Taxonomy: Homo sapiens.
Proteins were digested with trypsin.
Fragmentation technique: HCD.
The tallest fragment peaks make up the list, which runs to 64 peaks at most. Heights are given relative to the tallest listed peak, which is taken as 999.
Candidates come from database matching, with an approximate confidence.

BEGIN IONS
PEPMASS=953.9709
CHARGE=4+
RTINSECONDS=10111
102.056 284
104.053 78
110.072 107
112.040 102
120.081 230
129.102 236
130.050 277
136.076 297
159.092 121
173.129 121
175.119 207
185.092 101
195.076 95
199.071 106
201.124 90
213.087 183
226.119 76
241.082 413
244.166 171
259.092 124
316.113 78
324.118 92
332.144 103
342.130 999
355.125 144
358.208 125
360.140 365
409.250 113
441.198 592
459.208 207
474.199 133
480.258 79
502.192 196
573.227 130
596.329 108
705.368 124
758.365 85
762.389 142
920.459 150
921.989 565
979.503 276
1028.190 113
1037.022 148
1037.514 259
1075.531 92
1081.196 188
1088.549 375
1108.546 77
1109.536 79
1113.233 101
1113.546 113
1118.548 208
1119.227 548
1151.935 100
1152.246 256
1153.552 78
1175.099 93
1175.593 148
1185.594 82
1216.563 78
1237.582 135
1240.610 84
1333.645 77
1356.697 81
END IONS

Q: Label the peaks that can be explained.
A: 102.056 a1, 104.053 imm(M), 120.081 imm(F), 130.050 b1, 136.076 imm(Y), 159.092 imm(W), 173.129 int(TV-CO), 175.119 y1, 201.124 int(TV), 226.119 int(PQ), 241.082 b2-H2O, 259.092 b2, 332.144 a3, 342.130 b3-H2O, 360.140 b3, 441.198 b4-H2O, 459.208 b4, 480.258 y4, 705.368 y6, 762.389 y7, 920.459 y9, 921.989 y17²⁺, 979.503 y18²⁺, 1037.022 y19²⁺, 1081.196 y29³⁺, 1088.549 y11, 1109.536 y20-H2O²⁺, 1118.548 y20²⁺, 1175.099 y21²⁺, 1175.593 y21²⁺ M+1, 1185.594 y32³⁺, 1216.563 b11-H2O, 1240.610 y22²⁺, 1333.645 b12

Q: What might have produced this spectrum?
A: {"(ac)-SETVIC(cam)SSRATVMLYDDGNKRWLPAGTGPQAFSR": "99%"}